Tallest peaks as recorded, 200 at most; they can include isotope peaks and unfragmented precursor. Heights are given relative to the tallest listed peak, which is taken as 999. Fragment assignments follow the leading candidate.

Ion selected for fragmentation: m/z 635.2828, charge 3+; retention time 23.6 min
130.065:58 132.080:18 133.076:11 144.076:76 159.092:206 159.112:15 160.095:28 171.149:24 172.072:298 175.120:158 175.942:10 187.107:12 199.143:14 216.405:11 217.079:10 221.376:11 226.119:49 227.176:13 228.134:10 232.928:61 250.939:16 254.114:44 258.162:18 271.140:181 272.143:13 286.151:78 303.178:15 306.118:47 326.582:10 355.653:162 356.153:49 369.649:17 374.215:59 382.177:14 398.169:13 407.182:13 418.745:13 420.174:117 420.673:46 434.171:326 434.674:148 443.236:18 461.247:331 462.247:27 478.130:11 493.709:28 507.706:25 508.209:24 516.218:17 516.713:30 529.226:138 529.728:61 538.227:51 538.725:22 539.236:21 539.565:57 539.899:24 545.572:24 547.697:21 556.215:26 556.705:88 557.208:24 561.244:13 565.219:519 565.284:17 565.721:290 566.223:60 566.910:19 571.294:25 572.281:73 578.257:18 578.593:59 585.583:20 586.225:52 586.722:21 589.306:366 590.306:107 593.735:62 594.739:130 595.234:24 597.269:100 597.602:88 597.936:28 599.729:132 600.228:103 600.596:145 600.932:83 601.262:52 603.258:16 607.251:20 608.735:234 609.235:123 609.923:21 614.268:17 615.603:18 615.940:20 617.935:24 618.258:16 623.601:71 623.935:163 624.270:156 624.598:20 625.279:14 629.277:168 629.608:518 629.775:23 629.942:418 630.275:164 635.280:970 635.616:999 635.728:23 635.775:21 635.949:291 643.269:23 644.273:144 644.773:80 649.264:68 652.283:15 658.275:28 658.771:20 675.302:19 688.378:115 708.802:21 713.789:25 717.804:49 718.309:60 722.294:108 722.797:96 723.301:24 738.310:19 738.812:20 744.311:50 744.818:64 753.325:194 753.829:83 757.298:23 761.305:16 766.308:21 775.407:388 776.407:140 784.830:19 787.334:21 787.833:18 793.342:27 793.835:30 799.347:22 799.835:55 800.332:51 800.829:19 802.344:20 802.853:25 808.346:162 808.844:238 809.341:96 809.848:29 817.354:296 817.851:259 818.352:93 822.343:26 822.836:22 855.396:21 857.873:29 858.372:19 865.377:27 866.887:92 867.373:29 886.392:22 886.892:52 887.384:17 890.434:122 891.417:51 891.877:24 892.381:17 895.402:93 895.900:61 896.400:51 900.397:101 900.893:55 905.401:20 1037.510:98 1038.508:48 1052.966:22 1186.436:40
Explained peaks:
y1 +R 175.120
y2 +Q 303.178
y3 +A 374.215
y4 +S 461.247
y5 +Q 589.306
y6 +V 688.378
y7 +S 775.407
y8 +D 890.434
y9 +F 1037.510
y11(2+) +VE(+37.95) 652.283
y12(2+) +M 717.804
y13(2+) +A 753.325
y14(2+) +Q 817.354
y15(2+) +V 866.887
y15(3+) 578.257
y16(2+) +G 895.402
y16(3+) 597.269
b2 +NG 172.072
b3 +V 271.140
y2-NH3 286.151
y4-H2O 443.236
y5-H2O 571.294
y5-NH3 572.281
y12-H2O(2+) 708.802
y13-H2O(2+) 744.311
y13-NH3(2+) 744.818
y14-H2O(2+) 808.346
y14-NH3(2+) 808.844
y16-H2O(2+) 886.392
y16-NH3(2+) 886.892
b3-NH3 254.114
b4-NH3 382.177
a2 144.076
precursor-H2O(3+) 629.277
precursor-NH3(3+) 629.608
precursor(3+) 635.280
int(SV-CO) 159.112
int(SV) 187.107
int(VQ) 228.134
b3 iso1 272.143
y4 iso1 462.247
y5 iso1 590.306
y16(3+) iso1 597.602
y16(3+) iso2 597.936
precursor-NH3(3+) iso1 629.942
precursor-NH3(3+) iso2 630.275
precursor(3+) iso1 635.616
precursor(3+) iso2 635.949
y12(2+) iso1 718.309
y13(2+) iso1 753.829
y7 iso1 776.407
y14-NH3(2+) iso1 809.341
y14-NH3(2+) iso2 809.848
y14(2+) iso1 817.851
y14(2+) iso2 818.352
y16(2+) iso1 895.900
y16(2+) iso2 896.400
y9 iso1 1038.508
First choice: NGVQAMVEFDSVQSAQR, carrying a calcium ion in place of two protons (+37.947 Da) at an undetermined site
Posterior probability: 90%
From protein: Heterogeneous nuclear ribonucleoprotein L (HNRNPL, P14866)
Observed mass: 1902.827 Da

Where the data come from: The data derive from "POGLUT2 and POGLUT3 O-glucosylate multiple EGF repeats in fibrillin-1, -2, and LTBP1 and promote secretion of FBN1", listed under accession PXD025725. Sample from Homo sapiens. Recorded for this sample: strain: HEK293T; material: recombinant protein purified from conditioned medium; genotype: POGLUT2 and POGLUT3 double knockout; protein: FBN1 N-terminal fragment. Peptides were produced with trypsin as the protease. The measurements used Q Exactive as the mass spectrometer and HCD for fragmentation.